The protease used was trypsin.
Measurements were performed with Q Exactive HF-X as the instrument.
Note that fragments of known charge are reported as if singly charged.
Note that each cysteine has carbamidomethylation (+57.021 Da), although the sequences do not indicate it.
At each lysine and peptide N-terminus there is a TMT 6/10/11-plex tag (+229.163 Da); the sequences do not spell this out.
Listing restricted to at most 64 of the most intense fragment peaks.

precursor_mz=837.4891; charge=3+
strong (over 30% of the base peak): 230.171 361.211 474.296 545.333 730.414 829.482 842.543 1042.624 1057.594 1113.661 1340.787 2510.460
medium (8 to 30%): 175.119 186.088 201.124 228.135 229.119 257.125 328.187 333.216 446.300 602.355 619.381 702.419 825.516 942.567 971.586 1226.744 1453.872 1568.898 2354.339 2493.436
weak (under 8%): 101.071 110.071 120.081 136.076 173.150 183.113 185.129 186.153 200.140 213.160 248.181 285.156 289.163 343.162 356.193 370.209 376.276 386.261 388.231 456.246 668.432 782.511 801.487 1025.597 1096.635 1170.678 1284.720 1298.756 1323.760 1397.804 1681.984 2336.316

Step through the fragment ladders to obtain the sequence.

Precursor: m/z 837.4891; charge: 3+; neutral mass: 2509.445 Da.

y series, C-terminal end first, starting from the mass of water plus a proton (19.018):
y1 175.119: +156.101 = R
y2 289.163: +114.044 = N
y3 388.231: +99.068 = V
y5 842.543: +454.312 = a gap that fits K(+229.16) + P (order open)
y6 971.586: +129.043 = E
y7 1042.624: +71.038 = A
y8 1113.661: +71.037 = A
y9 1226.744: +113.083 = L/I
y10 1340.787: +114.043 = N
y11 1453.872: +113.085 = L/I
y12 1568.898: +115.026 = D
y13 1681.984: +113.086 = L/I
Last y ion to MH+: 828.47 = a stretch of undetermined residues

b series read N-terminus first; origin at a proton (1.007):
b1 361.211: +360.204 = M with the terminal +229.16
b2 474.296: +113.085 = L/I
b3 545.333: +71.037 = A
b4 602.355: +57.022 = G
b5 730.414: +128.059 = Q
b6 829.482: +99.068 = V
b7 942.567: +113.085 = L/I
b8 1057.594: +115.027 = D
b9 1170.678: +113.084 = L/I
b10 1284.720: +114.042 = N
b11 1397.804: +113.084 = L/I

Combined: MLAGQVLDLNLAAE[454.312]VNR. These steps give only the mass of each gap. Any L could be I.

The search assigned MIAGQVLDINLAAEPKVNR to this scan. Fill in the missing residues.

PK(+229.16) accounts for the 454.312 gap (calc. 454.311).
Calculated mass 2509.446 Da; observed 2509.445 Da.

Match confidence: 99%
Peaks accounted for: y1 +R = 175.119, y2 +N = 289.163, y3 +V = 388.231, y5 +PK = 842.543, y6 +E = 971.586, y7 +A = 1042.624, y8 +A = 1113.661, y9 +L = 1226.744, y10 +N = 1340.787, y11 +I = 1453.872, y12 +D = 1568.898, y13 +L = 1681.984, b1 +M = 361.211, b2 +I = 474.296, b3 +A = 545.333, b4 +G = 602.355, b5 +Q = 730.414, b6 +V = 829.482, b7 +L = 942.567, b8 +D = 1057.594, b9 +I = 1170.678, b10 +N = 1284.720, b11 +L = 1397.804, y5-NH3 = 825.516, y7-NH3 = 1025.597, y8-NH3 = 1096.635, y10-NH3 = 1323.760, a1 = 333.216, a2 = 446.300, a5 = 702.419, a6 = 801.487, prec = 2510.460, int(IA) = 185.129, int(GQ) = 186.088, int(QV-CO) = 200.140, int(LD-CO) = 201.124, int(VL) = 213.160, int(QV) = 228.135, int(LD) = 229.119, int(AGQ) = 257.125, int(GQV) = 285.156, int(VLD) = 328.187, int(DIN) = 343.162, int(AGQV) = 356.193, int(IAGQ) = 370.209, int(QVLD) = 456.246, int(PKVN) = 668.432, immonium Q = 101.071, cleaved tag = 230.171